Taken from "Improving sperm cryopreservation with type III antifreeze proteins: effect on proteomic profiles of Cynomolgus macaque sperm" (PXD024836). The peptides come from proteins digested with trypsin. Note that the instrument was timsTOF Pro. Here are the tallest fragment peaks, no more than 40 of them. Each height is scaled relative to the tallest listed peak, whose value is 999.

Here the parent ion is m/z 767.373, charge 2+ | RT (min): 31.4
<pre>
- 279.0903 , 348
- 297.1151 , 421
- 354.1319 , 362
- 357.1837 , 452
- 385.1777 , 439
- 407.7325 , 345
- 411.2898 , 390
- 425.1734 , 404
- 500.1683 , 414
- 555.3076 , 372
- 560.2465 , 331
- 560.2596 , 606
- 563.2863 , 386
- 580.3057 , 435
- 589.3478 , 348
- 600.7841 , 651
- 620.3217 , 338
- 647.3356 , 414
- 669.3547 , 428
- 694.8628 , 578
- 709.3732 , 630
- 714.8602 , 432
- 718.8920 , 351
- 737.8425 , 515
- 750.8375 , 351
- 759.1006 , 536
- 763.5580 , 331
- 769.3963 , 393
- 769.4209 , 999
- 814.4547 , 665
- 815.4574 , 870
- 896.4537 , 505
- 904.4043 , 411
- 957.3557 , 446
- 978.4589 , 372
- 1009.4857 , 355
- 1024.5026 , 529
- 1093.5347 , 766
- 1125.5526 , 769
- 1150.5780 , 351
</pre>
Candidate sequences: {"AQNAGYDPQETLVK": "45%"}
Labelled peaks:
b3-NH3 297.1151
b4 385.1777
y7 2+ 407.7325
b5-NH3 425.1734
y5 589.3478
y7 814.4547